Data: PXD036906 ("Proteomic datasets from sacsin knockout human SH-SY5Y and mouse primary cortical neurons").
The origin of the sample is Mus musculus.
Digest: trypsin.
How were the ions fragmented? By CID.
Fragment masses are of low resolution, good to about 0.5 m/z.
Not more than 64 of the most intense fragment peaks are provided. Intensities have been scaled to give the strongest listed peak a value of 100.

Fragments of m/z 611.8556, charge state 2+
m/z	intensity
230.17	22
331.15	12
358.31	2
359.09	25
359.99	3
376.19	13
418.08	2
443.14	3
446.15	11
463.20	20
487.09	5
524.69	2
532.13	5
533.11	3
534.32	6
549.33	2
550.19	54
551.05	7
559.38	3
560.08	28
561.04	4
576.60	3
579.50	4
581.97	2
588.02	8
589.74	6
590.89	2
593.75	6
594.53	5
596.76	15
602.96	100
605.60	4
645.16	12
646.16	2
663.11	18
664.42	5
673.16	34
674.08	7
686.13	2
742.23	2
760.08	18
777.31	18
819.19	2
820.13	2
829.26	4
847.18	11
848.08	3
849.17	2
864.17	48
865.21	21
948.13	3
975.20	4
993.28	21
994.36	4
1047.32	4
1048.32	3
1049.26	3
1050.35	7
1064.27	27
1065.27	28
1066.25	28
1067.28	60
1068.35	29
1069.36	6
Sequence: (tmt)-ESNISSK(tmt) (98%)
Modified residues: a TMT 6/10/11-plex tag on the N-terminus and a TMT 6/10/11-plex tag on K7
Chemical formula: C46[13C]8H93N11[15N]2O18
Observed mass: 1221.697 Da
Identified fragments:
a1: 331.15
b1: 359.09
b1 iso1: 359.99
y1: 376.19
a2: 418.08
b2: 446.15
y2: 463.20
y3: 550.19
y3 iso1: 551.05
b3: 560.08
b3 iso1: 561.04
p-H2O^2+: 602.96
y4-H2O or a4: 645.16
y4: 663.11
b4: 673.16
b4 iso1: 674.08
b5-H2O: 742.23
b5: 760.08
y5: 777.31
b6-H2O: 829.26
b6: 847.18
b6 iso1: 848.08
y6: 864.17
y6 iso1: 865.21